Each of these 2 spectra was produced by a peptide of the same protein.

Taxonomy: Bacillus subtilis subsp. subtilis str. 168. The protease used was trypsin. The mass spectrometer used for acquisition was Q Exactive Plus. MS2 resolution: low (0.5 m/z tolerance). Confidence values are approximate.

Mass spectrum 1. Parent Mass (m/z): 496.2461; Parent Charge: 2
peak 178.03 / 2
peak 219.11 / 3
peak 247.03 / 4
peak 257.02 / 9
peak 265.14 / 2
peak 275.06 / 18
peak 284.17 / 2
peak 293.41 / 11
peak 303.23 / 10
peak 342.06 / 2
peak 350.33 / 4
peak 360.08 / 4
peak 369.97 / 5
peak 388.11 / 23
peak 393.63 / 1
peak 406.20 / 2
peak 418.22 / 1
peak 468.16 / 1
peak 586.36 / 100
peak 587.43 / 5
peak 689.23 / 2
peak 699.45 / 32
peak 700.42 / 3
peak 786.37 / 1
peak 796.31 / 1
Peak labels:
178.03  a(1)
265.14  a(2)
275.06  b(2)-H2O
303.23  y(2)
350.33  y(6)++
388.11  b(3)-H2O
406.20  b(3)
418.22  y(3)
586.36  y(5)
587.43  y(5) 13C
699.45  y(6)
700.42  y(6) 13C
Peptide call: [Acetyl]-YSLPADQR, 85%

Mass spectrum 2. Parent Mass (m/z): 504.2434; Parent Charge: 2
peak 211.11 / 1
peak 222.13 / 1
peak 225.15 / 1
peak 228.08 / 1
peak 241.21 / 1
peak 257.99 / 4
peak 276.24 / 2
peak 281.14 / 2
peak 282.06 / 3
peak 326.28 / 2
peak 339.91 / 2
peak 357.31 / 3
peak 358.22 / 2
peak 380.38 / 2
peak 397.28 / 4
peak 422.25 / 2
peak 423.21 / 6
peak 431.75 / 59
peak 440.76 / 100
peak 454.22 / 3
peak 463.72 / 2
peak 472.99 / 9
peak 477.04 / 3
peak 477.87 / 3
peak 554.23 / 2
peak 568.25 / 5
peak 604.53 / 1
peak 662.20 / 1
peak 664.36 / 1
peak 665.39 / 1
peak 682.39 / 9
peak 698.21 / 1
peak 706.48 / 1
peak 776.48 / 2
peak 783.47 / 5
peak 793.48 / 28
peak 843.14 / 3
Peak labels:
326.28  b(3)
397.28  y(3)
422.25  b(4)-H2O
423.21  b(4)-NH3
431.75  y(8)-H2O++
440.76  y(8)++
454.22  y(4)
554.23  b(5)
568.25  y(5)
682.39  y(6)
783.47  y(7)
Peptide call: [Formyl]-VPTNNGSYK, 90%

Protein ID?
Arginine repressor (argR, P17893).

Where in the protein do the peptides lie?
VPTNNGSYK (53-61), YSLPADQR (62-69).

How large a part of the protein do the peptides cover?
Residue count: 17 covered of 149 total (11%).